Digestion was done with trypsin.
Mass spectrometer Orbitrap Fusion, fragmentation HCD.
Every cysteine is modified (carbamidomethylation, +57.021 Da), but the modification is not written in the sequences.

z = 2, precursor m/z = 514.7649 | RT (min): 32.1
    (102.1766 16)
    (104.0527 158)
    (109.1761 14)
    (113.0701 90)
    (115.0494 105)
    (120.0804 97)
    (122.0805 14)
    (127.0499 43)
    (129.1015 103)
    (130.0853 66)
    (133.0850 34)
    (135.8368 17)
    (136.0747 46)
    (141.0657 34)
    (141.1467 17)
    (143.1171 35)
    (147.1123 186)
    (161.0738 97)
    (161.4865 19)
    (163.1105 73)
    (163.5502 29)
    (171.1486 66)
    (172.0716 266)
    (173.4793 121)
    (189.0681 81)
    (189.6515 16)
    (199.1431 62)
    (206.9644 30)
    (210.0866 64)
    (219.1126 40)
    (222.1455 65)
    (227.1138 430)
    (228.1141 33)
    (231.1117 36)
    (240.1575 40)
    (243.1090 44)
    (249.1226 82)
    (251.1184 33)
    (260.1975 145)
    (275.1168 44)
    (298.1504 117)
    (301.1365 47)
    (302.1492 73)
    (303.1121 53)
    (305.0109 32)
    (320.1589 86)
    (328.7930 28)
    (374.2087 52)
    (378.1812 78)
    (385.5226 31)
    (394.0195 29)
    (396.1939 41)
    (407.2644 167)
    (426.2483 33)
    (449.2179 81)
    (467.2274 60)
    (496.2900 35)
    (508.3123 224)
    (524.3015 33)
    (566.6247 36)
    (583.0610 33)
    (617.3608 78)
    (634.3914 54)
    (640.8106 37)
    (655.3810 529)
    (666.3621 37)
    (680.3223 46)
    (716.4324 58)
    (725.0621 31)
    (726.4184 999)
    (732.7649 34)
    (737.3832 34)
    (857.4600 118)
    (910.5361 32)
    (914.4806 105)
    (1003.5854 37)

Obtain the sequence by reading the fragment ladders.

The neutral mass calculated from the precursor m/z 514.7649 and charge 2+ is 1027.515 Da.

The y ions, taken from the C-terminus, build up from water plus a proton (19.018):
y1 147.1123: +128.0945 = K
y2 260.1975: +113.0852 = L/I
y3 407.2644: +147.0669 = F
y4 508.3123: +101.0479 = T
y5 655.3810: +147.0687 = F
y6 726.4184: +71.0374 = A
y7 857.4600: +131.0416 = M
y8 914.4806: +57.0206 = G
The last y ion falls 114.04 short of MH+, which corresponds to maybe N, or G + G

b ladder from the N-terminus, baseline proton = 1.007:
b ion 115.0494: +114.0421 = maybe N, or G + G
b ion 172.0716: +57.0222 = G
b ion 303.1121: +131.0405 = M

From these steps alone: <gap 114.0421>GMAFTFLK. Each L may be isoleucine.

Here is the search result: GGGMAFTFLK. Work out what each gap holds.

114.0421 Da is GG, whose residues add up to 114.043.
The whole peptide comes to 1027.516 Da, against 1027.515 measured.

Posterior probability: 99%
Fragment ions: 104.0527 [imm(M)]; 115.0494 [b2]; 120.0804 [imm(F)]; 129.1015 [y1-H2O]; 130.0853 [y1-NH3]; 147.1123 [y1]; 161.0738 [GM-CO internal]; 172.0716 [b3]; 189.0681 [GM internal]; 219.1126 [AF internal]; 231.1117 [FT-H2O internal]; 249.1226 [FT internal]; 260.1975 [y2]; 275.1168 [a4]; 302.1492 [AFT-H2O internal]; 303.1121 [b4]; 320.1589 [AFT internal]; 378.1812 [FTF-H2O internal]; 396.1939 [FTF internal]; 407.2644 [y3]; 467.2274 [AFTF internal]; 508.3123 [y4]; 655.3810 [y5]; 726.4184 [y6]; 857.4600 [y7]; 914.4806 [y8]